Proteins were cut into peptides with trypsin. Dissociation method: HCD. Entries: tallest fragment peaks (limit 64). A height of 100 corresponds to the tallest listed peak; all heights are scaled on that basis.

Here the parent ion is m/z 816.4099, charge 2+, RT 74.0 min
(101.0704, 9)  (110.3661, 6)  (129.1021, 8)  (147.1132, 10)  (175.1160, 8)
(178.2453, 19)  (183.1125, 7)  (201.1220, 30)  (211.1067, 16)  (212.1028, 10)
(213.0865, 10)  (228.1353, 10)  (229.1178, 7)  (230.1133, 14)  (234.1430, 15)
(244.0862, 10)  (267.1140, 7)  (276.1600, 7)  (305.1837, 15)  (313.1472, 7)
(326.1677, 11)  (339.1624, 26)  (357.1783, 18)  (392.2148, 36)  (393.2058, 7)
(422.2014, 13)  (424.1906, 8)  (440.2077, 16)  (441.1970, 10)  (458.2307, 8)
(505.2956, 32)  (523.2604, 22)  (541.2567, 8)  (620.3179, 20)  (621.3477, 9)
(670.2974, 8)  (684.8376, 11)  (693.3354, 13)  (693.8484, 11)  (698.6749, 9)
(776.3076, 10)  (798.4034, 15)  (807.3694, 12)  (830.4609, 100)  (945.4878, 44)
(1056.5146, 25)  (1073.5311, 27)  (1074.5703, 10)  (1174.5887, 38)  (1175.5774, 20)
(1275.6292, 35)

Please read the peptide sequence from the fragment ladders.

The precursor ion (m/z 816.4099, charge 2+) has a neutral mass of 1630.805 Da.

y ladder (C-terminus first), start = water + proton (19.018):
y1 147.1132: +128.0954 = K
y2 234.1430: +87.0298 = S
y3 305.1837: +71.0407 = A
y4 392.2148: +87.0311 = S
y5 505.2956: +113.0808 = L/I
y6 620.3179: +115.0223 = D
y8 830.4609: +210.1430 = maybe L/I + P; order not shown
y9 945.4878: +115.0269 = D
y10 1073.5311: +128.0433 = Q
y11 1174.5887: +101.0576 = T
y12 1275.6292: +101.0405 = T
Remainder from the last y ion to MH+: 356.18 = a gap, not read here

b ions: N-terminus first, starting mass one proton (1.007):
b2 229.1178: +228.1105 = maybe D + L/I, or E + V, or M + P; order not shown
b3 357.1783: +128.0605 = Q
b4 458.2307: +101.0524 = T

Result: [228.1105 Da]QTTQD[210.1430 Da]DLSASK, incomplete where a mass is shown. Leu and Ile weigh the same, so both are written L.

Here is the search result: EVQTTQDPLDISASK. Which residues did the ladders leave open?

EV accounts for the 228.1105 gap (calc. 228.111).
PL accounts for the 210.1430 gap (calc. 210.137).
The whole peptide comes to 1630.805 Da, against 1630.805 measured.

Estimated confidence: confident, 99%
Fragment matches:
  147.1132 y(1)+
  234.1430 y(2)+
  305.1837 y(3)+
  392.2148 y(4)+
  505.2956 y(5)+
  620.3179 y(6)+
  830.4609 y(8)+
  945.4878 y(9)+
  1073.5311 y(10)+
  1174.5887 y(11)+
  1275.6292 y(12)+
  229.1178 b(2)+
  357.1783 b(3)+
  458.2307 b(4)+
  129.1021 y(1)-H2O+
  1056.5146 y(10)-NH3+
  693.3354 y(13)-H2O++
  693.8484 y(13)-NH3++
  211.1067 b(2)-H2O+
  339.1624 b(3)-H2O+
  440.2077 b(4)-H2O+
  441.1970 b(4)-NH3+
  541.2567 b(5)-H2O+
  670.2974 b(6)-NH3+
  201.1220 a(2)+
  212.1028 int. QT-H2O
  213.0865 int. DP
  228.1353 int. VQ
  230.1133 int. QT
  326.1677 int. DPL
  101.0704 immonium Q